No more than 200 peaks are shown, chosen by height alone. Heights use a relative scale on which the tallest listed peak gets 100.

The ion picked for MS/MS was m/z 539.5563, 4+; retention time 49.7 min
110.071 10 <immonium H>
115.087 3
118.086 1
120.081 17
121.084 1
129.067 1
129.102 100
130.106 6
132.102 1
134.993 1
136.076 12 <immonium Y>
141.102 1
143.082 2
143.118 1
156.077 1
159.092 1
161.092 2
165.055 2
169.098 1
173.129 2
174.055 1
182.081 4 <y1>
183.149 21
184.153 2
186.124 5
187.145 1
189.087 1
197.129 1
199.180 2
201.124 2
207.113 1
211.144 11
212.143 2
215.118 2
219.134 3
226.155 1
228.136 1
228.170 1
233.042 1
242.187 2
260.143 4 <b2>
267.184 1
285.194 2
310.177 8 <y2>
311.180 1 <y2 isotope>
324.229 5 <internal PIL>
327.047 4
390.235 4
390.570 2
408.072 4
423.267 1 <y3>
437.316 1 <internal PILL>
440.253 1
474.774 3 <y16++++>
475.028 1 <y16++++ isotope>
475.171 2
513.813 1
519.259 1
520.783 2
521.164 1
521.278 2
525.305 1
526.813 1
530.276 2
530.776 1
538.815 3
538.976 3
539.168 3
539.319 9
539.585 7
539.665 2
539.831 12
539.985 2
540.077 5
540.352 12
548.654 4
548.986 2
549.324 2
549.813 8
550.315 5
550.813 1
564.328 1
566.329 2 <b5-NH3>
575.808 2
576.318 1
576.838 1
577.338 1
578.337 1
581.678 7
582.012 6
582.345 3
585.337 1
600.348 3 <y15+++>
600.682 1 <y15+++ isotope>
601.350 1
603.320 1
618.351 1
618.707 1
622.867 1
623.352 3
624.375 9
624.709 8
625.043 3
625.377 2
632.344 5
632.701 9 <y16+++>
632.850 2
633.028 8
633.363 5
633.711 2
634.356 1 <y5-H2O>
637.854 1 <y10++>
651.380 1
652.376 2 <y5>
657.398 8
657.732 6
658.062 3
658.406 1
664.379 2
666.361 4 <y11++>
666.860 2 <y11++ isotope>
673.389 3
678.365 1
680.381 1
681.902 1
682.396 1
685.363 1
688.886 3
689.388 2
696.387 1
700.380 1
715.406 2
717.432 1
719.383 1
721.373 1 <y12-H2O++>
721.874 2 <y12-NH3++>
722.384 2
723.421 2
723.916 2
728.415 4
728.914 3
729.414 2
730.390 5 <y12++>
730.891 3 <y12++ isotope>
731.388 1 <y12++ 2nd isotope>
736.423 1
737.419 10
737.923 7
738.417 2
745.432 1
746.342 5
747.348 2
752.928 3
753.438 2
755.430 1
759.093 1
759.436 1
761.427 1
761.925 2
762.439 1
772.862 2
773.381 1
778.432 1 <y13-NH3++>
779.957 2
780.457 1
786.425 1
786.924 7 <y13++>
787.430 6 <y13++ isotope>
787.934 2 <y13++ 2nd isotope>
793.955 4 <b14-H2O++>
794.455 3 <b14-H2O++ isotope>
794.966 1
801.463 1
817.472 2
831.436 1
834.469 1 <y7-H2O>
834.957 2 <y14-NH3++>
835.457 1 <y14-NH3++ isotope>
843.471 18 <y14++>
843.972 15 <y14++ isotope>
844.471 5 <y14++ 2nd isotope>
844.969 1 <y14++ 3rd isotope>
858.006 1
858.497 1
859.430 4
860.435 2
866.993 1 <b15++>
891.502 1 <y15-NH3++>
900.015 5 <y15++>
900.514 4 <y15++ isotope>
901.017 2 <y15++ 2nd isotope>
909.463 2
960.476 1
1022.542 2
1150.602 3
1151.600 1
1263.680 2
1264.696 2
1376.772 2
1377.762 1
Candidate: MKPILLQGHERSITQIKY (99%)
Modified residues: none
Monoisotopic mass: 2154.1983 Da
Share of listed intensity explained: 24%
Bonds covered: 11 of 17
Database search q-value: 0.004
Taxon: Homo sapiens
Precursor neutral mass: 2154.196 Da

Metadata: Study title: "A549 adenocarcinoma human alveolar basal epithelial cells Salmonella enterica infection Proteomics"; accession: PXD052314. Organisms in this study: Escherichia coli and Homo sapiens. The peptides were not produced by a protease digestion step. Fragmentation was carried out by HCD, with Orbitrap Exploris 480 as the instrument.